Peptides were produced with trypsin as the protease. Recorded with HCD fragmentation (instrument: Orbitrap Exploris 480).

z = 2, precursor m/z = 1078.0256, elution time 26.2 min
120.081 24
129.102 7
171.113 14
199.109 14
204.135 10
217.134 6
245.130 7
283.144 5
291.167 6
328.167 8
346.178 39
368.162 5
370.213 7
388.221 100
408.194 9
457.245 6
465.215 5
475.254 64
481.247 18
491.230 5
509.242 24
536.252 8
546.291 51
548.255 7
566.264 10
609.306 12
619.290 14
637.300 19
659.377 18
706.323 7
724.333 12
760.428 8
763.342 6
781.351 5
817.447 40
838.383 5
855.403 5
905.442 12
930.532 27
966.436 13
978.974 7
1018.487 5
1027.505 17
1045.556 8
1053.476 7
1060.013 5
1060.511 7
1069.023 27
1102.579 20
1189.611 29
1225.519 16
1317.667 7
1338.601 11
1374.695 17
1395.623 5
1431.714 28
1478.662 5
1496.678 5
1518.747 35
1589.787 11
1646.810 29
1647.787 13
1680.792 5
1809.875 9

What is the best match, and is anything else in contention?
TPFYGASGGQSGDIGTIASPSGK - high

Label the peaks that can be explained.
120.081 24 F immonium
129.102 7 y1-18
171.113 14 a2
199.109 14 b2
204.135 10 y2
217.134 6 int(PF-28)
245.130 7 int(PF)
283.144 5 none
291.167 6 y3
328.167 8 b3-18
346.178 39 b3
368.162 5 int(FYG)
370.213 7 y4-18
388.221 100 y4
408.194 9 int(PFY)
457.245 6 y5-18
465.215 5 int(PFYG)
475.254 64 y5
481.247 18 a4
491.230 5 b4-18
509.242 24 b4
536.252 8 int(PFYGA)
546.291 51 y6
548.255 7 b5-18
566.264 10 b5
609.306 12 a6
619.290 14 b6-18
637.300 19 b6
659.377 18 y7
706.323 7 b7-18
724.333 12 b7
760.428 8 y8
763.342 6 b8-18
781.351 5 b8
817.447 40 y9
838.383 5 b9
855.403 5 none
905.442 12 y20^2
930.532 27 y10
966.436 13 b10
978.974 7 y21^2
1018.487 5 y22-18^2
1027.505 17 y22^2
1045.556 8 y11
1053.476 7 b11
1060.013 5 none
1060.511 7 none
1069.023 27 prec-18^2
1102.579 20 y12
1189.611 29 y13
1225.519 16 b13
1317.667 7 y14
1338.601 11 b14
1374.695 17 y15
1395.623 5 b15
1431.714 28 y16
1478.662 5 b16-18
1496.678 5 b16
1518.747 35 y17
1589.787 11 y18
1646.810 29 y19
1647.787 13 none
1680.792 5 b18
1809.875 9 y20

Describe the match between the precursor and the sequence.
The error is +6.4 ppm relative to the theoretical m/z of 1078.0187.